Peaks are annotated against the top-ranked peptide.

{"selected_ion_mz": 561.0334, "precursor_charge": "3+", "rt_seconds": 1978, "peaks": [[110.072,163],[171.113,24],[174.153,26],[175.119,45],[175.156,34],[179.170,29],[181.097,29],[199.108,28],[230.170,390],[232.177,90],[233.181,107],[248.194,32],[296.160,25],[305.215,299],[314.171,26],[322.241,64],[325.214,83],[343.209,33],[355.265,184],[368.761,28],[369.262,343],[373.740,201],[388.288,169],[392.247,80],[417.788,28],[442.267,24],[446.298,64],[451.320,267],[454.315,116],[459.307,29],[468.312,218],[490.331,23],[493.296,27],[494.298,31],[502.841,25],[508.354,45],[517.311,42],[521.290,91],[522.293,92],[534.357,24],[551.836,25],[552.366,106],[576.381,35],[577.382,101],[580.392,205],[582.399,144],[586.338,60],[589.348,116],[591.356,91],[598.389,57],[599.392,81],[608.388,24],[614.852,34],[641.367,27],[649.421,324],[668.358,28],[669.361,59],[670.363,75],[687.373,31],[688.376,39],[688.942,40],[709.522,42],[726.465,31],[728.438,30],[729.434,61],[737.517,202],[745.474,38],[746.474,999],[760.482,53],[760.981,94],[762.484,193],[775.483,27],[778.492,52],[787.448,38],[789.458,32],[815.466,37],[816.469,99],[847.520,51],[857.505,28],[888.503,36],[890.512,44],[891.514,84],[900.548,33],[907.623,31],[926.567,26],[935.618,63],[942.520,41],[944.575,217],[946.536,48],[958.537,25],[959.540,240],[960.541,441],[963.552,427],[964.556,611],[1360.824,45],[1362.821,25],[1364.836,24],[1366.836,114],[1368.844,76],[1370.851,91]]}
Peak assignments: 451.320: y1 +K(tmtpro), 552.366: y2 +T, 649.421: y3 +P, 325.214: y3^2+, 746.474: y4 +P, 373.740: y4^2+, 847.520: y5 +T, 944.575: y6 +P, 737.517: b1 +(tmtpro)-K(tmtpro), 369.262: b1^2+, 417.788: b2^2+ +P, 935.618: b3 +T, 468.312: b3^2+, 534.357: y2-H2O, 926.567: y6-H2O, 459.307: b3-H2O^2+, 709.522: a1, 907.623: a3, 296.160: internal PTP, 305.215: intact tag
Peptide: (tmtpro)-K(tmtpro)PTPPTK(tmtpro)
Confidence: very strong
PTMs: a TMTpro tag on the N-terminus, a TMTpro tag on K1 and a TMTpro tag on K7
Bonds covered: 6 of 6
Protein match: CD2-associated protein (CD2AP, Q9Y5K6)
Residues: 391-397
Species: Homo sapiens

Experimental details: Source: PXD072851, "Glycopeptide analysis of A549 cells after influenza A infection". Host proteins cross-linked to influenza A haemagglutinin were knocked down by siRNA in A549 cells, and the effect on the host proteome and on haemagglutinin glycosylation after infection was measured. Full proteome and glycopeptide-enriched samples were TMT-labelled, pooled and pre-fractionated before LC-MS/MS; these runs are full-proteome fractions of one TMT set. Recorded for this sample: organism: Homo sapiens; influenza A virus; strain: A549; material: cells; fraction: F13. Digested with trypsin. Fragmentation used: HCD.